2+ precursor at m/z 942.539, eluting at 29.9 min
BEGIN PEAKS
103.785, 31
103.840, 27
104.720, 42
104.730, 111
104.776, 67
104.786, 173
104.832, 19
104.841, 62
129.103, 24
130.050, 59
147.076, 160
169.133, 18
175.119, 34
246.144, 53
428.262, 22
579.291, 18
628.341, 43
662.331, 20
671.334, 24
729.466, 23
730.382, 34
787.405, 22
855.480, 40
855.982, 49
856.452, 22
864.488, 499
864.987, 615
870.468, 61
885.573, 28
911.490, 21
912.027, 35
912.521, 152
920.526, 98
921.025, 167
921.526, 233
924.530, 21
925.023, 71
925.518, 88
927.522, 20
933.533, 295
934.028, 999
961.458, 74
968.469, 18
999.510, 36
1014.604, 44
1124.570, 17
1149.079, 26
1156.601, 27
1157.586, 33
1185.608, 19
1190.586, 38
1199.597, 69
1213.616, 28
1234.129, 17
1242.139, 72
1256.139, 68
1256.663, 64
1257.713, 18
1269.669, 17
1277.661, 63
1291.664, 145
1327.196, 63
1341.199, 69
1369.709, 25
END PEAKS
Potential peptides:
1. GLTRAELEERLGLLSAR - probable, 90%
Monoisotopic mass: 1883.0589 Da; Share of listed intensity explained: 29%; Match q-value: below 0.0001; From protein: Tetratricopeptide repeat protein (Amuc_1443, B2UKZ2); Protein positions: 220-236; Precursor neutral mass: 1883.063 Da; Residues whose order the peaks leave open: G1-R4, A5-E6, L7-E8, L11-A16
Labelled peaks: 175.119 y1, 428.262 b4, 628.341 b6, 729.466 y7, 855.480 b16++, 855.982 b16++ M+1, 870.468 b8, 933.533 precursor-H2O++, 934.028 precursor-NH3++, 999.510 b9, 1014.604 y9

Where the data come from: organism=Akkermansia muciniphila ATCC BAA-835. Conditions of this sample: strain: MucT (ATCC BAA-835); material: cells; medium: basal medium; treatment: vehicle control; time: 21 h. Digestion was done with trypsin. Instrument: Orbitrap Exploris 480, HCD.